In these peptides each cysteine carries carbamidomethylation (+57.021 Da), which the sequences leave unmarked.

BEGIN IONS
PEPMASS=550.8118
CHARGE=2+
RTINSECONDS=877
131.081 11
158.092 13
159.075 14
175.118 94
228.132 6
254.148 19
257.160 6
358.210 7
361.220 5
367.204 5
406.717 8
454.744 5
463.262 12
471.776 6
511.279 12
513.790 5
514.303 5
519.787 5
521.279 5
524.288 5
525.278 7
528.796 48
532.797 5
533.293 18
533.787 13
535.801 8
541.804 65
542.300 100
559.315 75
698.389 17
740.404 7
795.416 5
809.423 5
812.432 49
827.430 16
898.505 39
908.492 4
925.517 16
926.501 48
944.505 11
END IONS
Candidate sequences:
#1 GTLNRPTSVR, 99%
PTMs: none; Theoretical neutral mass: 1099.6098 Da; Residues whose order the peaks leave open: G1-T2, L3-N4, P6-T7
Explained peaks: y1 175.118 | y3 361.220 | y5 559.315 | y6(2+) 358.210 | y8(2+) 471.776 | b2 159.075 | b5 542.300 | b7 740.404 | b8 827.430 | b9 926.501 | y1-NH3 158.092 | y2-NH3 257.160 | y6-NH3 698.389 | y7-NH3 812.432 | y7-NH3(2+) 406.717 | y8-NH3 925.517 | y8-NH3(2+) 463.262 | y9-NH3(2+) 513.790 | b3-H2O 254.148 | b5-H2O 524.288 | b5-NH3 525.278 | b8-H2O 809.423 | b9-H2O 908.492 | b9-H2O(2+) 454.744 | a2 131.081 | a5 514.303 | a9 898.505 | precursor-H2O(2+) 541.804 | internal LN 228.132

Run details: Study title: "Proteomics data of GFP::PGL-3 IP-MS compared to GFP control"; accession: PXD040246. The sample was prepared from Caenorhabditis elegans. Sample details: material: embryos; treatment: heat stress (26 °C); extract: GFP-Trap immunoprecipitation. The protein sample was treated with trypsin for digestion. MS instrument: Orbitrap Exploris 480 | fragmentation: HCD.